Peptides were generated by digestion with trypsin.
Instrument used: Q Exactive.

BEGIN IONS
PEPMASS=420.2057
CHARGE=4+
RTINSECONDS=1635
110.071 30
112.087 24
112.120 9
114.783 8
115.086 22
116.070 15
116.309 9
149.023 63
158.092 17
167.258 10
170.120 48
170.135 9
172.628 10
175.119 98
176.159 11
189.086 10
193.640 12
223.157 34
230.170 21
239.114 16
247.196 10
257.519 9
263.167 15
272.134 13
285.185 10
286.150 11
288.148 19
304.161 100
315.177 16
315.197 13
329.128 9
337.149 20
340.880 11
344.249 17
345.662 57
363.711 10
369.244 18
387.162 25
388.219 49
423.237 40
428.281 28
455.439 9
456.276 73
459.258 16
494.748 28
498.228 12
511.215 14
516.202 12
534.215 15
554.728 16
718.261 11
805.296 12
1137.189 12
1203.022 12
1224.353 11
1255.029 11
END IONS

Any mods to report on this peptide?
Yes, the peptide carries a TMT 6/10/11-plex tag on the N-terminus.

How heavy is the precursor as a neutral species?
The expression (m/z − 1.00728) × 4 evaluates to 1676.794 Da.

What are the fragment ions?
175.119 -> y1; 304.161 -> y2; 288.148 -> y4^2; 345.662 -> y5^2; 511.215 -> y8^2; 554.728 -> y9^2; 193.640 -> b1^2; 494.748 -> b7^2; 158.092 -> y1-17; 286.150 -> y2-18; 337.149 -> y5-17^2; 456.276 -> b2-17; 363.711 -> b5-18^2; 387.162 -> int. DDR; 516.202 -> int. EDDR; 112.087 -> Imm-R-17; 230.170 -> cleaved tag

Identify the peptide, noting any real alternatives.
  [TMT6plex]-RSPSSEDDRDER - 99%

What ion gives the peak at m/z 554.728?
The peak at m/z 554.728 is assigned to y9^2, which represents the last 9 residues (SSEDDRDER), charge 2+.

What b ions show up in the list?
b1 and b7.

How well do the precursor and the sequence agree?
That is an error of +1.2 ppm, since the calculated m/z is 420.2052.